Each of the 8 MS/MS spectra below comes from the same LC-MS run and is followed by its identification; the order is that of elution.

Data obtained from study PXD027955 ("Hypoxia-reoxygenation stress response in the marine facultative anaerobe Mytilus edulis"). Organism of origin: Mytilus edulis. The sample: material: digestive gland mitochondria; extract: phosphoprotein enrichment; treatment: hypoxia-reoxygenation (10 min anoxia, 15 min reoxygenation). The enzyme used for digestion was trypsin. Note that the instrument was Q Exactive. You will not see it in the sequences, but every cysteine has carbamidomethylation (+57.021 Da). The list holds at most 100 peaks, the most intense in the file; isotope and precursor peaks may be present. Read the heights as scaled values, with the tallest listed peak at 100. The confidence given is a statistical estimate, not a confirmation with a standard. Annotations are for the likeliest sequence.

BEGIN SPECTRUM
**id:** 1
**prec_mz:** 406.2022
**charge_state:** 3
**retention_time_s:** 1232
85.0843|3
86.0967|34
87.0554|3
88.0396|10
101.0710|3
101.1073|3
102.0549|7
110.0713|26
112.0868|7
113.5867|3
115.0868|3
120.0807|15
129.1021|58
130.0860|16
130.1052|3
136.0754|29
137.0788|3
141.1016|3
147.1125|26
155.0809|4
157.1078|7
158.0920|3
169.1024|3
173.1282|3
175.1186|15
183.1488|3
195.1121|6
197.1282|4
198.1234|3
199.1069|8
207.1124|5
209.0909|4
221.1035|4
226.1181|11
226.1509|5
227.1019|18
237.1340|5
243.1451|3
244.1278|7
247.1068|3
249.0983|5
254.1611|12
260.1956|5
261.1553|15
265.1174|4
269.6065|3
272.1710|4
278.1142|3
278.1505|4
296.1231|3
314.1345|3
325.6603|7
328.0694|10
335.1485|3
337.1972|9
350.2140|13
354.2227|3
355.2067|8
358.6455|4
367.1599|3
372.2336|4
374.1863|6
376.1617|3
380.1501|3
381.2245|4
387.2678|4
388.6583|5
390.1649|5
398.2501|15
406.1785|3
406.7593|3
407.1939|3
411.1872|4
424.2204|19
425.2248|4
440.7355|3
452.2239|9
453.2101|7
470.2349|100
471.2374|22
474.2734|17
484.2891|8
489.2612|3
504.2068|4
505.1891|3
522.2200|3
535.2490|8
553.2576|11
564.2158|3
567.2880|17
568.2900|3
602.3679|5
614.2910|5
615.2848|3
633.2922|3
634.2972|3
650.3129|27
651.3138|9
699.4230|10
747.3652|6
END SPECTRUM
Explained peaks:
b4	470.23
y1-H2O	129.10
imm. Y	136.08
y5	650.31
y1	147.11
b4 isotope	471.24
y3	424.22
internal PE	227.10
b5	567.29
y1-NH3	130.09
y2	261.16
b2	254.16
y4	553.26
imm. D	88.04
b4-H2O	452.22
y5 isotope	651.31
b3-H2O	337.20
internal PT	199.11
b3	355.21
y4-H2O	535.25
imm. R-NH3	112.09
y5(2+)	325.66
b4-NH3	453.21
imm. E	102.05
y2-NH3	244.13
y6(2+)	374.19
y6	747.37
internal PP	195.11
internal PEY	390.16
b2-NH3	237.13
internal PTDP	411.19
y3 isotope	425.22
internal PE-H2O	209.09
internal PEYN	504.21
b5 isotope	568.29
internal YN	278.11
imm. N	87.06
y1-H2O isotope	130.11
b3-H2O(2+)	169.10
imm. Y isotope	137.08
y2-H2O	243.15
y5-NH3	633.29
internal PTD	314.13
internal PTD-H2O	296.12
imm. K	101.11
Sequence: RPTDPPEYNK
Estimated probability: 99%

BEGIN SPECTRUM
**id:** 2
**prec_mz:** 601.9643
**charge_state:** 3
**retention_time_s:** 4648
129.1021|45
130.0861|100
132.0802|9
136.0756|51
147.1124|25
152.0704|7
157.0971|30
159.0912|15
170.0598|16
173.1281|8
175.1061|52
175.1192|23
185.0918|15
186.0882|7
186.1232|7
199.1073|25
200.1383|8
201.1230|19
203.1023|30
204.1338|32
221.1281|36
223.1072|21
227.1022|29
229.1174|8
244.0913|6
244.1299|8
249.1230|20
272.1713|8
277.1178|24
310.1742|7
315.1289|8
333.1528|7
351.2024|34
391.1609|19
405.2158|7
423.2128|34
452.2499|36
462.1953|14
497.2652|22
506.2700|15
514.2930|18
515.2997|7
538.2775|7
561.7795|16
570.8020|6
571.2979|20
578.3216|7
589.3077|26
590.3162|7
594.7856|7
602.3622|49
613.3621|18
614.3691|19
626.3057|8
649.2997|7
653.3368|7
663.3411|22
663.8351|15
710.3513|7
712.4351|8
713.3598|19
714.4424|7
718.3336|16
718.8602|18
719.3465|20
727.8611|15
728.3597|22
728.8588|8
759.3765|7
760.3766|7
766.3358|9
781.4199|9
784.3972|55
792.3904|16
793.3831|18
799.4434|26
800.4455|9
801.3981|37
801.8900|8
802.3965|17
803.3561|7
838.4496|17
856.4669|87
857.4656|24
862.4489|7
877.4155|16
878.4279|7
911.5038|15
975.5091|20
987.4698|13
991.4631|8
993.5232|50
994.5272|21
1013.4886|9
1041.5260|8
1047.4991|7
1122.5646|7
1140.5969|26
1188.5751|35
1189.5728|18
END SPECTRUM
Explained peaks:
y1-NH3	130.09
y8	856.47
a2	175.11
y9	993.52
y1-H2O	129.10
y14(2+)	801.40
y4	452.25
internal TF-CO	221.13
y3	351.20
y2	204.13
b2	203.10
y7	799.44
y5	589.31
y10	1140.60
y1	147.11
internal FE	277.12
y8 isotope	857.47
y12(2+)	663.34
y9(2+)	497.27
y13(2+) isotope	728.36
y9 isotope	994.53
internal TF	249.12
y5-H2O	571.30
y13-NH3(2+)	719.35
y9-H2O	975.51
internal FEN	391.16
y13-H2O(2+)	718.86
y8-H2O	838.45
b13-H2O(2+)	718.33
y14-H2O(2+)	792.39
b2-H2O	185.09
y13(2+)	727.86
internal FENA	462.20
y7 isotope	800.45
internal ENA	315.13
y13(2+) 2nd isotope	728.86
y5 isotope	590.32
y2-H2O	186.12
internal PLHTFG	653.34
internal NA	186.09
internal NAF	333.15
internal EN	244.09
y10(2+)	570.80
Sequence: TTFENAFHGPLHTFGK
Estimated probability: 99%

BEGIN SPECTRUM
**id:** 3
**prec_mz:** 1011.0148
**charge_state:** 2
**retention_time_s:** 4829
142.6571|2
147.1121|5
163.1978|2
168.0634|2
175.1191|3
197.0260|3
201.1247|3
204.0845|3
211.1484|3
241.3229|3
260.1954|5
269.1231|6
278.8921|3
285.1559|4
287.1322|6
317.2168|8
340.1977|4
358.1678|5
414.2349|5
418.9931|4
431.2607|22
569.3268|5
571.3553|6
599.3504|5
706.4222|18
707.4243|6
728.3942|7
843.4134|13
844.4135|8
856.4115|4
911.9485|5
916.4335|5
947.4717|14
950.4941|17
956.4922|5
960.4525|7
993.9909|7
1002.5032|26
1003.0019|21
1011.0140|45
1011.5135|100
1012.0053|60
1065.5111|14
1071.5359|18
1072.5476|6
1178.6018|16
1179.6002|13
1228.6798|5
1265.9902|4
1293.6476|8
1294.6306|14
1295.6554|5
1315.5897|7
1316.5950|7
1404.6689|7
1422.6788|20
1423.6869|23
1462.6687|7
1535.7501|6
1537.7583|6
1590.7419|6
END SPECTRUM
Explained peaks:
precursor(2+) isotope	1011.51
precursor(2+)	1011.01
precursor-NH3(2+)	1002.50
y12 isotope	1423.69
y4	431.26
precursor-NH3(2+) isotope	1003.00
y12	1422.68
y6	706.42
b10	1071.54
y8	950.49
y10	1178.60
y9	1065.51
y10 isotope	1179.60
b8	843.41
y3	317.22
y11	1293.65
b8 isotope	844.41
b12 isotope	1316.60
b12	1315.59
b13	1462.67
b7	728.39
y12-H2O	1404.67
b10 isotope	1072.55
b14	1590.74
a6	571.36
y6 isotope	707.42
y13	1535.75
internal GTQ	287.13
internal GTQ-H2O	269.12
b9	956.49
internal AGTQ	358.17
y1	147.11
y4-NH3	414.23
y2	260.20
b6	599.35
internal NGL	285.16
b4-H2O	340.20
Sequence: KAGTQIEDIDEDFKNGLK
Estimated probability: 99%

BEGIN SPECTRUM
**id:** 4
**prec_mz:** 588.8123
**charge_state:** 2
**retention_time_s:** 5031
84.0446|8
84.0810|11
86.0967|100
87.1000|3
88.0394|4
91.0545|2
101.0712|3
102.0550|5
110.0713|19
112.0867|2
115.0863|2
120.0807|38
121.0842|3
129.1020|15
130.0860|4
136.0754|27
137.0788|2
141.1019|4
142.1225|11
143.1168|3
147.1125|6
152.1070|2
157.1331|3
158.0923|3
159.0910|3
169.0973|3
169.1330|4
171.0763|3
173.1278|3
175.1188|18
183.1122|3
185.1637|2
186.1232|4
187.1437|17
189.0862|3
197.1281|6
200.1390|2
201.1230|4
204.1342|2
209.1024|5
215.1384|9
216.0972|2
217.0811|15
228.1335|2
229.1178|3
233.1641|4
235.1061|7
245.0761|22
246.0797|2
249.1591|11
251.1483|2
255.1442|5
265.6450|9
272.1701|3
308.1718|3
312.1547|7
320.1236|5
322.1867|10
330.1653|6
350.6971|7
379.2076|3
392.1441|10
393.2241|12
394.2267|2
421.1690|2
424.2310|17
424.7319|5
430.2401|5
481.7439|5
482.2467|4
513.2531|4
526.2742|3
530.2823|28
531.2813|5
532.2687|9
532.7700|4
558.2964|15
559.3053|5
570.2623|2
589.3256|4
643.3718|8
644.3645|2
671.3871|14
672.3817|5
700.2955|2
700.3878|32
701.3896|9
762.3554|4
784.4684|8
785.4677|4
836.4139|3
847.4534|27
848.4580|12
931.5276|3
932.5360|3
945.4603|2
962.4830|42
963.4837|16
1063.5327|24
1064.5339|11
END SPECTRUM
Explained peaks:
imm. L/I	86.10
y8	962.48
imm. F	120.08
y6	700.39
y4	530.28
y7	847.45
y9	1063.53
imm. H	110.07
y1	175.12
a2	187.14
y7(2+)	424.23
y8 isotope	963.48
internal TD	217.08
y3	393.22
y7 isotope	848.46
y9 isotope	1064.53
y2	322.19
y9(2+)	532.27
b2	215.14
y6 isotope	701.39
y5	643.37
b3-H2O	312.15
y6(2+)	350.70
b3	330.17
b2-H2O	197.13
internal DFG	320.12
y4 isotope	531.28
internal HA	209.10
y8(2+)	481.74
y7(2+) isotope	424.73
y8(2+) isotope	482.25
y9(2+) isotope	532.77
imm. D	88.04
y4-NH3	513.25
internal GLH	308.17
imm. F isotope	121.08
internal TD-CO	189.09
y1-NH3	158.09
imm. L/I isotope	87.10
internal GLHA	379.21
y8-NH3	945.46
internal TDFG	421.17
y3 isotope	394.23
imm. R-NH3	112.09
internal LH	251.15
Sequence: ITDFGLHAFR
Estimated probability: 99%

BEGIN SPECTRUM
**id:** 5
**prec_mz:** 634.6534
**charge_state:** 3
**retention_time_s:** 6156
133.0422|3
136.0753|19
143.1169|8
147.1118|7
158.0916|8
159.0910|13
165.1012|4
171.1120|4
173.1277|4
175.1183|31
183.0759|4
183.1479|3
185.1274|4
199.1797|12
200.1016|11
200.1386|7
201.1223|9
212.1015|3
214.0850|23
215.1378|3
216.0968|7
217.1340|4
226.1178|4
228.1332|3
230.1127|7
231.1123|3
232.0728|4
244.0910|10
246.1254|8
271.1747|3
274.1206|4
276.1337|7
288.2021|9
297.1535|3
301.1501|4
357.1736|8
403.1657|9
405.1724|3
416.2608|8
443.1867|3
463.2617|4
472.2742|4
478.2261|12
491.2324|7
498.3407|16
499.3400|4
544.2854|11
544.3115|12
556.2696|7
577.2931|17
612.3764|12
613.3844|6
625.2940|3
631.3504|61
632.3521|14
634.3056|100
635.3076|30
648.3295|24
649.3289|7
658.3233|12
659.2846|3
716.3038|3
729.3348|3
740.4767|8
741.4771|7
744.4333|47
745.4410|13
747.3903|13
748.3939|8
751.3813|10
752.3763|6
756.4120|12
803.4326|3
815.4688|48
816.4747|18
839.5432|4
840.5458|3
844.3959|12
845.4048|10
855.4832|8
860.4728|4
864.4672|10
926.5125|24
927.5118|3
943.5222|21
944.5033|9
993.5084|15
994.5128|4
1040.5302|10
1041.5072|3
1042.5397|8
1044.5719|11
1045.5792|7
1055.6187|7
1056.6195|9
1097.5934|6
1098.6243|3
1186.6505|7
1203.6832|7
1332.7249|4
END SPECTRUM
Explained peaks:
y5	631.35
y7	815.47
y6	744.43
y1	175.12
y8	943.52
y7 isotope	816.47
y5 isotope	632.35
y6 isotope	745.44
y4	544.31
b2	200.10
y9	1044.57
internal ELC	403.17
y2	288.20
y1-NH3	158.09
internal NEL	357.17
y3	416.26
b5	556.27
y11	1186.65
y9 isotope	1045.58
y10-H2O	1097.59
y8-H2O(2+)	463.26
b2-NH3	183.08
internal ATQ	301.15
b4	443.19
b6	716.30
imm. C(cam)	133.04
y2-NH3	271.17
Sequence: AQNELCAATQALSQQLR
Estimated probability: 99%

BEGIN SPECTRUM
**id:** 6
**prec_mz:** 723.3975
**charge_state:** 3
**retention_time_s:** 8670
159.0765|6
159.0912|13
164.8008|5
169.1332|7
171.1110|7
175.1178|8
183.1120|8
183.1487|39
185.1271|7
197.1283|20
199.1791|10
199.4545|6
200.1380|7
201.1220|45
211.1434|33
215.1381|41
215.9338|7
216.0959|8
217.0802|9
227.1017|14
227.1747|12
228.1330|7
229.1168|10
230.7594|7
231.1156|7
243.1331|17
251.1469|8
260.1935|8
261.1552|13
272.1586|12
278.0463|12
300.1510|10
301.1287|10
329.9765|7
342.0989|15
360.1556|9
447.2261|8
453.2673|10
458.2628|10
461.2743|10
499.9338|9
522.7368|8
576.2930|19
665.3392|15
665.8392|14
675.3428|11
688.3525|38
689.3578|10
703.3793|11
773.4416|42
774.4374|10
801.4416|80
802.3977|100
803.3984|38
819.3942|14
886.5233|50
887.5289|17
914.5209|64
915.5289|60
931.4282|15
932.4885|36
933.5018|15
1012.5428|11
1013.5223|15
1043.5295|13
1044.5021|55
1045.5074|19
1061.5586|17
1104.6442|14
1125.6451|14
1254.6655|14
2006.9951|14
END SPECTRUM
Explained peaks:
y7	802.40
b6	801.44
b7	914.52
b7 isotope	915.53
y9	1044.50
a7	886.52
a6	773.44
b5	688.35
y7 isotope	803.40
y9 isotope	1045.51
y5	576.29
a7 isotope	887.53
y8	931.43
y11	1254.67
imm. W	159.09
y2	261.16
b5 isotope	689.36
y4	461.27
internal PILE	453.27
Sequence: TRWPFILPILEPEDTVNK
Estimated probability: 99%

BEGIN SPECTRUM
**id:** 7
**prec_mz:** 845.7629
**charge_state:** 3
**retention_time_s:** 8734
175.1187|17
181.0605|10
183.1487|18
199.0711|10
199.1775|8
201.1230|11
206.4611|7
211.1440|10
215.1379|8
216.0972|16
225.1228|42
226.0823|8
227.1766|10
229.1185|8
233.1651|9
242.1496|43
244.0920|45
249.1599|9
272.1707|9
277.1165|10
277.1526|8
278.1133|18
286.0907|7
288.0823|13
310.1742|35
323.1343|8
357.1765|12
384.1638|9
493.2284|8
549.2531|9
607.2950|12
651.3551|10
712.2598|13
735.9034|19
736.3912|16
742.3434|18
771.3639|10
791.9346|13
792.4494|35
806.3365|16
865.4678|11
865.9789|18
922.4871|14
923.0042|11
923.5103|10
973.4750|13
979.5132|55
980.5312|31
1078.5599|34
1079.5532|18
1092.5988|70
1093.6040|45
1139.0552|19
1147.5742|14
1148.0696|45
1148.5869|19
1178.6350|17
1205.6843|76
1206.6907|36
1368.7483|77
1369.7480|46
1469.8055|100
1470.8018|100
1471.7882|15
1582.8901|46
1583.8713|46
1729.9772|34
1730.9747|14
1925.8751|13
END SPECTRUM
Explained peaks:
y12 isotope	1470.80
y12	1469.81
y11	1368.75
y10	1205.68
y9	1092.60
y8	979.51
y11 isotope	1369.75
y13	1582.89
internal QD	244.09
y9 isotope	1093.60
b2	242.15
b2-NH3	225.12
y10 isotope	1206.69
y2	310.17
y14	1729.98
y19-NH3(2+)	1139.06
internal YN	278.11
b7	806.34
internal QD-CO	216.10
y6	736.39
y15(2+)	922.49
y19(2+)	1147.57
y14 isotope	1730.97
y13(2+)	791.93
internal DGD	288.08
b3	357.18
y14(2+)	865.47
internal IS	201.12
internal LI	227.18
internal YL-CO	249.16
internal ELSY	493.23
internal YL	277.15
internal LT	215.14
Sequence: LQDGDYNFLTYLISRPELSYK
Estimated probability: 99%

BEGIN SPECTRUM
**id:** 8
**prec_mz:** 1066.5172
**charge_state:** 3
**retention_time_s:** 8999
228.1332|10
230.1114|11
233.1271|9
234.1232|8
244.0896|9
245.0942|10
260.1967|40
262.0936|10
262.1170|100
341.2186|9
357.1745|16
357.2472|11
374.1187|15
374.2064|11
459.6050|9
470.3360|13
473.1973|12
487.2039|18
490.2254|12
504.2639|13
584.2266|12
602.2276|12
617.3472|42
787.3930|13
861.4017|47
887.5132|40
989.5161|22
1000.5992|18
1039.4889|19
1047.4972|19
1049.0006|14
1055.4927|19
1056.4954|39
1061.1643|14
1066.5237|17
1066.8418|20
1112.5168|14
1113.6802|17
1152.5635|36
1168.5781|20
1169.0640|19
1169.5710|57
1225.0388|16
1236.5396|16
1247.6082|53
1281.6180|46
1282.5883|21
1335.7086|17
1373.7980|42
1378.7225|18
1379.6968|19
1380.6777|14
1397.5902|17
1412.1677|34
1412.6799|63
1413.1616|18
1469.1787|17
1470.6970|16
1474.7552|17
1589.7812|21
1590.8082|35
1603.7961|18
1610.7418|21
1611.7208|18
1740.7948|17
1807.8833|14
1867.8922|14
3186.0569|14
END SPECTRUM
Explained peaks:
b2	262.12
b23(2+) isotope	1412.68
b7	861.40
y10	1281.62
y5	617.35
y2	260.20
y9	1152.56
b23(2+)	1412.17
y8	989.52
y13	1610.74
b21-NH3(2+)	1282.59
b19(2+)	1169.06
y17-H2O(2+)	1039.49
internal IDEE	487.20
internal LQD	357.17
internal DEE	374.12
y15	1867.89
y18(2+)	1112.52
y4	504.26
b4-NH3	473.20
b4	490.23
b2-NH3	245.09
a2	234.12
Sequence: FNIDEEILQDLKEDVDEYKEDLEDLK
Estimated probability: 98%